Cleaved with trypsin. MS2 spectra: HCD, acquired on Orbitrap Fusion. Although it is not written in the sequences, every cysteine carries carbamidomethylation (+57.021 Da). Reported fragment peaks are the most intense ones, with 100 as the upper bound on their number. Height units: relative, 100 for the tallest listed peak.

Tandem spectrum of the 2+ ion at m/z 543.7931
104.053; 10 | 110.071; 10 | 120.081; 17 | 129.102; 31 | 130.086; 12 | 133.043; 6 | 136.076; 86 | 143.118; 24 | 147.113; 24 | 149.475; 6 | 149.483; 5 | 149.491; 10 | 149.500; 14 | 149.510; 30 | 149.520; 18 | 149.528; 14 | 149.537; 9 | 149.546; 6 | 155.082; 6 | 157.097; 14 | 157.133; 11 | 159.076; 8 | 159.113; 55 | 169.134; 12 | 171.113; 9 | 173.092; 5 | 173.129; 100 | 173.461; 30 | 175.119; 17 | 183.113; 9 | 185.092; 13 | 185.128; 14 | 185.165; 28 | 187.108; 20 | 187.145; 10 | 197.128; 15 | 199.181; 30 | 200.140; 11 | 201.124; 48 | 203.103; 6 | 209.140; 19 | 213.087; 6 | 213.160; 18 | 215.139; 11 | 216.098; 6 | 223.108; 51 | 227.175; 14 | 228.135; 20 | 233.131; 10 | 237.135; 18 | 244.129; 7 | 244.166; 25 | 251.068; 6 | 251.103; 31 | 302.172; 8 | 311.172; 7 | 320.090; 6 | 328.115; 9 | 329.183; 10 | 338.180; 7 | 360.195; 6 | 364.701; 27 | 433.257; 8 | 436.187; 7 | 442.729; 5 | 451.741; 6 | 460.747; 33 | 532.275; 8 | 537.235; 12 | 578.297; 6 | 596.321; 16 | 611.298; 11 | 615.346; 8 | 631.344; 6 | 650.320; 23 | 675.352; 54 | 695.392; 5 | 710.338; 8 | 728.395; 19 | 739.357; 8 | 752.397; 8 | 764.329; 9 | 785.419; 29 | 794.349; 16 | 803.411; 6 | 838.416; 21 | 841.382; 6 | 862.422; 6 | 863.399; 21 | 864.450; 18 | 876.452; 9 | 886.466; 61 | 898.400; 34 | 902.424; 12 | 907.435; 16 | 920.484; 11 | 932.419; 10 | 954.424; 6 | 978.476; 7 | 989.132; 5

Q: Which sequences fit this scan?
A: SITGPVEEVR, secure

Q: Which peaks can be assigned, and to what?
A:
  175.12 y1
  532.28 y4
  631.34 y5
  728.40 y6
  364.70 y6(2+)
  785.42 y7
  886.47 y8
  201.12 b2
  302.17 b3
  183.11 b2-18
  173.13 a2

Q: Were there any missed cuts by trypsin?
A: None were missed.

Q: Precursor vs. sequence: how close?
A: m/z (calc) = 543.7931; error = 0.0 ppm.

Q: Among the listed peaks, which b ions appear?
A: b2 and b3.

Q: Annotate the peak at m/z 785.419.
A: For m/z 785.419, the assignment is y7: the last 7 residues (GPVEEVR), charge 1+.